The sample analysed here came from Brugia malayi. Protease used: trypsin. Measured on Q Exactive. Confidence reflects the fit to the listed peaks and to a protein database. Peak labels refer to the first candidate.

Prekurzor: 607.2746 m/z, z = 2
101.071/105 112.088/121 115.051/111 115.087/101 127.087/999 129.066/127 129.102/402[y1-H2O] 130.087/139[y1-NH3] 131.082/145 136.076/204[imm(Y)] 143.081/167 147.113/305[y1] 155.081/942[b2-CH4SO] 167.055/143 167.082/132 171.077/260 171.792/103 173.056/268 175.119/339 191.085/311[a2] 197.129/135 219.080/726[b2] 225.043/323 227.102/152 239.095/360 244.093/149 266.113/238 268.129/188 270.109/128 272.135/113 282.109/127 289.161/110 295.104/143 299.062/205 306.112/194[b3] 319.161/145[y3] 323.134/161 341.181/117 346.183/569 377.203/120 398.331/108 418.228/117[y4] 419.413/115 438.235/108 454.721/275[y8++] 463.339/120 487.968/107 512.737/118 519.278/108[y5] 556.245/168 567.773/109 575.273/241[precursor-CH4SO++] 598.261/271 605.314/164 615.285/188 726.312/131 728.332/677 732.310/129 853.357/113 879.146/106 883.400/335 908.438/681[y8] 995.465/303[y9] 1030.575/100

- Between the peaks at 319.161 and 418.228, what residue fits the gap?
  The observed gap, 99.067, agrees with the residue mass of valine (V), 99.068.

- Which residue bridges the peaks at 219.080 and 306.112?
  The step is 87.032; serine (S) has residue mass 87.032 and matches it.

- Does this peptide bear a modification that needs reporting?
  Yes (oxidation on M1).

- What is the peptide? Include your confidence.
  M[+15.9949]ASPEYTVGDK
Confidence: secure
Alternatives: none

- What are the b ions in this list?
  b2 and b3.

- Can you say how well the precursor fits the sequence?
  Using the theoretical m/z of 607.2739, one obtains an error of +1.1 ppm.